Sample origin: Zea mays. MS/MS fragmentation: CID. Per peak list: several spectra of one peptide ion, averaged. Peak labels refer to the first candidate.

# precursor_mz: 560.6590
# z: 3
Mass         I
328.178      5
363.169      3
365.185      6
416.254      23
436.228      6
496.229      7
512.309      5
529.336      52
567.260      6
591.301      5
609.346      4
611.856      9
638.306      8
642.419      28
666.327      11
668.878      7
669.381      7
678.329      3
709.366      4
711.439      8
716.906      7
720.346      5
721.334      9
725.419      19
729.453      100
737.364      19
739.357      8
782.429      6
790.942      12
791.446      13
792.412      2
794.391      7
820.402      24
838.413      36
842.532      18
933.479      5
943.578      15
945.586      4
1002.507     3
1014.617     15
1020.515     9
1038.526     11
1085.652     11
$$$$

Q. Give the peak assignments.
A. y6 at 729.453, y4 at 529.336, b8 at 838.413, y5 at 642.419, b8-H2O at 820.402, y3 at 416.254, y13++ at 725.419, b7 at 737.364, y7 at 842.532, y8 at 943.578, y9 at 1014.617, y14++ isotope at 791.446, y14++ at 790.942, y10 at 1085.652, b6 at 666.327, b10 at 1038.526, y11++ at 611.856, b10-H2O at 1020.515, y6-H2O at 711.439, y12++ isotope at 669.381, y12++ at 668.878, y13-NH3++ at 716.906, internal-MINH at 496.229, internal-INHA at 436.228, y14-NH3++ at 782.429, internal-INH at 365.185, y4-NH3 at 512.309, b9-H2O at 933.479, b7-NH3 at 720.346, a7 at 709.366

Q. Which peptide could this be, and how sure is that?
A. VMINHAATISLLQLR (firm, 99%)

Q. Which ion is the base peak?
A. m/z 729.453 is identified as y6, representing the last 6 residues (SLLQLR), charge 1+.

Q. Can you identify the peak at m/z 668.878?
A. The ion y12++ gives the peak at m/z 668.878; it corresponds to the last 12 residues (NHAATISLLQLR), charge 2+.

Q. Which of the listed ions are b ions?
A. b6, b7, b8 and b10.

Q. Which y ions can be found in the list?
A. y3, y4, y5, y6, y7, y8, y9, y10, y11, y12, y13 and y14.